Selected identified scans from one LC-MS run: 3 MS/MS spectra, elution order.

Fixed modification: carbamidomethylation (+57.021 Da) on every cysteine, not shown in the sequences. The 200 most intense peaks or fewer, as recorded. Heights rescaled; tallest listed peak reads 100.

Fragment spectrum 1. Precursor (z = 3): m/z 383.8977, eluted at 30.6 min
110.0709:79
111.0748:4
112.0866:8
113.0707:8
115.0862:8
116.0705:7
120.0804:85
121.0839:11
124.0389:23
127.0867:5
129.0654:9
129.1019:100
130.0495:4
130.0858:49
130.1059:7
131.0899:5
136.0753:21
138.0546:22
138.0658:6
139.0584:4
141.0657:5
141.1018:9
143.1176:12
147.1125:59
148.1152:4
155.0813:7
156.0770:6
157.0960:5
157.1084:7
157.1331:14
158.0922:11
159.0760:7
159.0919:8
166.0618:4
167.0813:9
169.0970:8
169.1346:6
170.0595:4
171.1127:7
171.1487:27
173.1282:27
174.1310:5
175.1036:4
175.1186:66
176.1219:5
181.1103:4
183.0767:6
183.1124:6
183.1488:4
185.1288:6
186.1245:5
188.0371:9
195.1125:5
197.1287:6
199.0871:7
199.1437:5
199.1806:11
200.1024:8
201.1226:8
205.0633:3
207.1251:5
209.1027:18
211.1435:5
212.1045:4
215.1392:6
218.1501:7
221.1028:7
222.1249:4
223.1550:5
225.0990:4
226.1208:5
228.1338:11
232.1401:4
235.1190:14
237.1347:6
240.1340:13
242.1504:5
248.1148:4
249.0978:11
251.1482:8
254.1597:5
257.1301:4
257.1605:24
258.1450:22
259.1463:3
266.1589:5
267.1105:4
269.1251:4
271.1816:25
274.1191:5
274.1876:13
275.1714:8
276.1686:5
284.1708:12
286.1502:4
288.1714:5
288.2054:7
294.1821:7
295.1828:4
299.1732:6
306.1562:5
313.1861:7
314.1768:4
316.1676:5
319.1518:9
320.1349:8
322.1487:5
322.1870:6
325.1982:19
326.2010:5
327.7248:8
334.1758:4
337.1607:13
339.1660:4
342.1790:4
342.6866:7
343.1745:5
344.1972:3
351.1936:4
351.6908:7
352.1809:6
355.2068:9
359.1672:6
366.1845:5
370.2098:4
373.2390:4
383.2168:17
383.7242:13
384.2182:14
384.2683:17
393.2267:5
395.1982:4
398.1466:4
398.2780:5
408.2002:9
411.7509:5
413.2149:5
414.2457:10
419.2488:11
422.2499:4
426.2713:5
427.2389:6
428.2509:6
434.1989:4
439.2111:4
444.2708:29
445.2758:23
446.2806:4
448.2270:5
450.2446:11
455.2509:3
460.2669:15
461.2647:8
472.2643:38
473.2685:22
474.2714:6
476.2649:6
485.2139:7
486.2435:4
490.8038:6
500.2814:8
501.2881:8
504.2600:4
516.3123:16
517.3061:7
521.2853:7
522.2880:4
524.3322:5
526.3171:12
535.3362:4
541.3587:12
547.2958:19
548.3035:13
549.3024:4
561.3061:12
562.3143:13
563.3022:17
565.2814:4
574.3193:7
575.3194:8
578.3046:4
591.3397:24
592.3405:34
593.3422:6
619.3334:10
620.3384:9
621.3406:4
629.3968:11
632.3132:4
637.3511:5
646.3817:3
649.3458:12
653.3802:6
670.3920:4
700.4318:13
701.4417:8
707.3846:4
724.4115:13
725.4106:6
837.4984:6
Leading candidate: LAQHALAGIQK
Probability: 99%
Explained peaks:
110.0709  immonium H
111.0748  immonium H isotope
129.1019  y1-H2O+
130.0858  y1-NH3+
130.1059  y1-H2O+ isotope
131.0899  y1-NH3+ isotope
147.1125  y1+
148.1152  y1+ isotope
157.1331  a2+
185.1288  b2+
242.1504  int LAG
257.1605  y2-H2O+
258.1450  y2-NH3+
259.1463  y2-NH3+ isotope
275.1714  y2+
299.1732  int GIQ
313.1861  b3+
322.1870  int HAL
337.1607  int AQH
344.1972  b7-H2O++
370.2098  int AGIQ
393.2267  int HALA
408.2002  int AQHA
419.2488  y8++
422.2499  a4+
428.2509  y4-NH3+
450.2446  b4+
504.2600  b5-NH3+
516.3123  y5+
521.2853  b5+
522.2880  b5+ isotope
629.3968  y6+
700.4318  y7+
701.4417  y7+ isotope
837.4984  y8+

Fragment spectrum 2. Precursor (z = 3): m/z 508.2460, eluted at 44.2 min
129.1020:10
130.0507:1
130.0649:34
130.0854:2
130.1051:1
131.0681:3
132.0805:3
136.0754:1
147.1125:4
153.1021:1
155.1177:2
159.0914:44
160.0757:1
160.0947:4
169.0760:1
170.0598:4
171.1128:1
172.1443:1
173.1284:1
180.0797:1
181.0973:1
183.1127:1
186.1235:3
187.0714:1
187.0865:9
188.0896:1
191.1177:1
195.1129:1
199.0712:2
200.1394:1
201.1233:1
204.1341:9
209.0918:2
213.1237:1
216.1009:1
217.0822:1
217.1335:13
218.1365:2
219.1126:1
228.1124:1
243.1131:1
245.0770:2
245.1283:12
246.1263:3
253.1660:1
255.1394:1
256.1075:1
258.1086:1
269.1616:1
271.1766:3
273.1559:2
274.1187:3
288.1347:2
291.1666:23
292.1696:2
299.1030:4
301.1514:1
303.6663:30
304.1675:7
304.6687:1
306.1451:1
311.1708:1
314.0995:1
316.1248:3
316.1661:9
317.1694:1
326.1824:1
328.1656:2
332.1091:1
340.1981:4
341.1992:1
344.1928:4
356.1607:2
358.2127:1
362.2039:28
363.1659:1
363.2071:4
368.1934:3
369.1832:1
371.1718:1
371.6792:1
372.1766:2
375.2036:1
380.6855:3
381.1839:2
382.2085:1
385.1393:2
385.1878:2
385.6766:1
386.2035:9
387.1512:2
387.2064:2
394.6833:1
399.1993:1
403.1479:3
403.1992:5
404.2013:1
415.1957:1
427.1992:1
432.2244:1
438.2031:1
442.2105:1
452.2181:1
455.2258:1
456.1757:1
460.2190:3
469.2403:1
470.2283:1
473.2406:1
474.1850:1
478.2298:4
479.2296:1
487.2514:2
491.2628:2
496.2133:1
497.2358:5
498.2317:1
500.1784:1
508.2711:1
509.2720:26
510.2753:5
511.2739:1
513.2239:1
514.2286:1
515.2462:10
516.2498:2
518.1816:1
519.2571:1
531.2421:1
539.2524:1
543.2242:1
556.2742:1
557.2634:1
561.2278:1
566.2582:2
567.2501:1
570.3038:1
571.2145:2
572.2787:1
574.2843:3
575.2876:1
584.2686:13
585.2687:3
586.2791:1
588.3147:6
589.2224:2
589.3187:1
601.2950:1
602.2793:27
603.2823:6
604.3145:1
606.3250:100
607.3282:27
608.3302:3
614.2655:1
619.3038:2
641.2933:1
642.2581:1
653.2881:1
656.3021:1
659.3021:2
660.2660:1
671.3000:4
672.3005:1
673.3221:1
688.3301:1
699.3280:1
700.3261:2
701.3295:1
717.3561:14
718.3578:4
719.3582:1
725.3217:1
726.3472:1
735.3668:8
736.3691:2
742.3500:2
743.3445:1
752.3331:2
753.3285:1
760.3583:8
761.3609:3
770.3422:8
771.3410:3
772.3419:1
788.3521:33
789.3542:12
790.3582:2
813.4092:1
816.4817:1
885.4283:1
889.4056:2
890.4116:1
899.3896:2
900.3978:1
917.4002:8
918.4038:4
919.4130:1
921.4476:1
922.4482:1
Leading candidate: KAADESWEPFASGK
Probability: 99%
Explained peaks:
129.1020  y1-H2O+
130.0854  y1-NH3+
147.1125  y1+
159.0914  immonium W
160.0947  immonium W isotope
172.1443  a2+
183.1127  b2-NH3+
186.1235  y2-H2O+
187.0714  int AD
191.1177  int FA-CO
199.0712  int ES-H2O
200.1394  b2+
204.1341  y2+
217.0822  int ES
217.1335  int PF-CO
218.1365  int PF-CO isotope
219.1126  int FA
245.0770  int DE
245.1283  int PF
246.1263  int SW-CO
253.1660  b3-H2O+
255.1394  y5++
256.1075  int SW-H2O
258.1086  int AAD
271.1766  b3+
273.1559  y3-H2O+
274.1187  int SW
288.1347  int FAS-H2O
291.1666  y3+
292.1696  y3+ isotope
303.6663  y6++
304.1675  y6++ isotope
304.6687  y6++ 2nd isotope
306.1451  int FAS
314.0995  int DES-H2O
316.1661  int PFA
317.1694  int PFA isotope
332.1091  int DES
344.1928  y4-H2O+
362.2039  y4+
363.1659  int FASG
363.2071  y4+ isotope
385.6766  b7-H2O++
386.2035  b4+
387.1512  int AADE
387.2064  b4+ isotope
394.6833  b7++
403.1479  int ADES
403.1992  int PFAS
404.2013  int PFAS isotope
452.2181  y8-H2O++
460.2190  int PFASG
487.2514  a5+
491.2628  y5-H2O+
497.2358  b5-H2O+
515.2462  b5+
516.2498  b5+ isotope
574.2843  a6+
575.2876  a6+ isotope
584.2686  b6-H2O+
585.2687  b6-H2O+ isotope
588.3147  y6-H2O+
589.3187  y6-H2O+ isotope
602.2793  b6+
603.2823  b6+ isotope
606.3250  y6+
607.3282  y6+ isotope
608.3302  y6+ 2nd isotope
653.2881  y12-H2O++
717.3561  y7-H2O+
718.3578  y7-H2O+ isotope
719.3582  y7-H2O+ 2nd isotope
735.3668  y7+
736.3691  y7+ isotope
760.3583  a7+
761.3609  a7+ isotope
770.3422  b7-H2O+
771.3410  b7-H2O+ isotope
772.3419  b7-H2O+ 2nd isotope
788.3521  b7+
789.3542  b7+ isotope
790.3582  b7+ 2nd isotope
889.4056  a8+
890.4116  a8+ isotope
899.3896  b8-H2O+
900.3978  b8-H2O+ isotope
917.4002  b8+
918.4038  b8+ isotope
919.4130  b8+ 2nd isotope
921.4476  y8+
922.4482  y8+ isotope

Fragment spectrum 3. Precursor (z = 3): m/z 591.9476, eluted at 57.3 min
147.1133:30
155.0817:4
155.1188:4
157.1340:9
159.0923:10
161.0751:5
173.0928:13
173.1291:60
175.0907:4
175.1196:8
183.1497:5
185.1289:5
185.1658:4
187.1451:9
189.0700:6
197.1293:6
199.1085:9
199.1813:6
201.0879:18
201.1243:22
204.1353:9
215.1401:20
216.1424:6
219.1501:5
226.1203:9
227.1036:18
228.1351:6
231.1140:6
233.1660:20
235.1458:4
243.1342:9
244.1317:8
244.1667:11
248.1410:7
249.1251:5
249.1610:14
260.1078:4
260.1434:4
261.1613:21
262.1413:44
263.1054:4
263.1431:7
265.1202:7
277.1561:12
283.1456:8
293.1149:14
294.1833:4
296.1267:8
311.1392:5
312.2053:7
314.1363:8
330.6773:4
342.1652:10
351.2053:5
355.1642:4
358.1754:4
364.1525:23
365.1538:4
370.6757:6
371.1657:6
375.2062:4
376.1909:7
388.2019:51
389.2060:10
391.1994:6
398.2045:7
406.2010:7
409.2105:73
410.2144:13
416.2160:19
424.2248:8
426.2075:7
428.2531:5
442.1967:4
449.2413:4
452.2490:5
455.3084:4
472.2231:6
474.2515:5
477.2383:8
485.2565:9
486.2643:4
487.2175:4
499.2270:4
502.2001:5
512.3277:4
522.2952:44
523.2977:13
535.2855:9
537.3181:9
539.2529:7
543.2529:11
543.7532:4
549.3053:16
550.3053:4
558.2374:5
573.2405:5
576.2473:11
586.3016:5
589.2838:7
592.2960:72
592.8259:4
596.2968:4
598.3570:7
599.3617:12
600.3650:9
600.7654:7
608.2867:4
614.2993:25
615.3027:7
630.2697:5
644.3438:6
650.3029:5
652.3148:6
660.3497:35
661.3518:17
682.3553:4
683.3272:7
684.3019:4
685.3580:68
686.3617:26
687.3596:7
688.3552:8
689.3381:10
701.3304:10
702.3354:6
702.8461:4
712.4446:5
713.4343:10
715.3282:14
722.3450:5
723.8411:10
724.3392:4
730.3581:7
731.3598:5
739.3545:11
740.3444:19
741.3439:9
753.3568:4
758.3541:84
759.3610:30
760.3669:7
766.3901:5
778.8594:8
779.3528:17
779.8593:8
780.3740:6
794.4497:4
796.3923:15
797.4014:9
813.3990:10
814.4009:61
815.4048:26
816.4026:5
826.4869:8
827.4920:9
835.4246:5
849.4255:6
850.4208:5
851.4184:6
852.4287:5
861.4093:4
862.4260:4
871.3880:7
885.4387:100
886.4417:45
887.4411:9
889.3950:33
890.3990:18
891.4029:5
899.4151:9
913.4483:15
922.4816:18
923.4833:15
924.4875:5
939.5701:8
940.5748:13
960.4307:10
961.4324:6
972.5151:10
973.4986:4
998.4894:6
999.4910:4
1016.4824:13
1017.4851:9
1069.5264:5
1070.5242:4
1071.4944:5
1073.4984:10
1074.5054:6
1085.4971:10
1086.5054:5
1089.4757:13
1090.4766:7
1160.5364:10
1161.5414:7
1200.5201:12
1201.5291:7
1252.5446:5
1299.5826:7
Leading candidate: KMGAPESGMAEYLFDK
Probability: 99%
Explained peaks:
147.1133  y1+
161.0751  int MG-CO
173.0928  int AE-CO
189.0700  int MG
199.1085  int PE-CO
201.0879  int AE
226.1203  int GAP
227.1036  int PE
233.1660  int LF-CO
243.1342  b5++
244.1317  y2-H2O+
249.1610  int YL-CO
260.1078  int MGA
260.1434  b2+
261.1613  int LF
262.1413  y2+
263.1054  int FD
263.1431  y2+ isotope
265.1202  int EY-CO
277.1561  int YL
293.1149  int EY
296.1267  int PES-H2O
314.1363  int PES
342.1652  b7-H2O++
355.1642  int GAPE
364.1525  int AEY
365.1538  int AEY isotope
370.6757  b8-H2O++
371.1657  b8-NH3++
376.1909  int LFD
388.2019  b4+
389.2060  b4+ isotope
391.1994  y3-H2O+
406.2010  int EYL
409.2105  y3+
410.2144  y3+ isotope
424.2248  int YLF
477.2383  int AEYL
485.2565  b5+
486.2643  b5+ isotope
502.2001  int PESGM
522.2952  y4+
523.2977  y4+ isotope
539.2529  int YLFD
573.2405  int PESGMA
586.3016  a6+
614.2993  b6+
615.3027  b6+ isotope
683.3272  b7-H2O+
684.3019  b7-NH3+
685.3580  y5+
686.3617  y5+ isotope
687.3596  y5+ 2nd isotope
701.3304  b7+
702.3354  b7+ isotope
730.3581  a8+
731.3598  a8+ isotope
740.3444  b8-H2O+
741.3439  b8-H2O+ isotope
758.3541  b8+
759.3610  b8+ isotope
760.3669  b8+ 2nd isotope
796.3923  y6-H2O+
797.4014  y6-H2O+ isotope
814.4009  y6+
815.4048  y6+ isotope
816.4026  y6+ 2nd isotope
871.3880  b9-H2O+
885.4387  y7+
886.4417  y7+ isotope
887.4411  y7+ 2nd isotope
889.3950  b9+
890.3990  b9+ isotope
891.4029  b9+ 2nd isotope
960.4307  b10+
961.4324  b10+ isotope
1016.4824  y8+
1017.4851  y8+ isotope
1073.4984  y9+
1074.5054  y9+ isotope
1089.4757  b11+
1090.4766  b11+ isotope
1160.5364  y10+
1161.5414  y10+ isotope
1252.5446  b12+

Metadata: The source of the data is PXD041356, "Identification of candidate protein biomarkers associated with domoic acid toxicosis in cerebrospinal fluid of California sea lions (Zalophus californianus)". The sample originates from Zalophus californianus. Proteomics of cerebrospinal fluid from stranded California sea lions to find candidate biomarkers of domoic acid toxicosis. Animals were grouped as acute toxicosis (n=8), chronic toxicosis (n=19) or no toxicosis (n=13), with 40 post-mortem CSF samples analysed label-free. Sample conditions: material: cerebrospinal fluid; setting: stranded animals in rehabilitation, collected post-mortem. Enzyme used for proteolysis: trypsin. Tandem mass spectra were obtained on Orbitrap Fusion Lumos.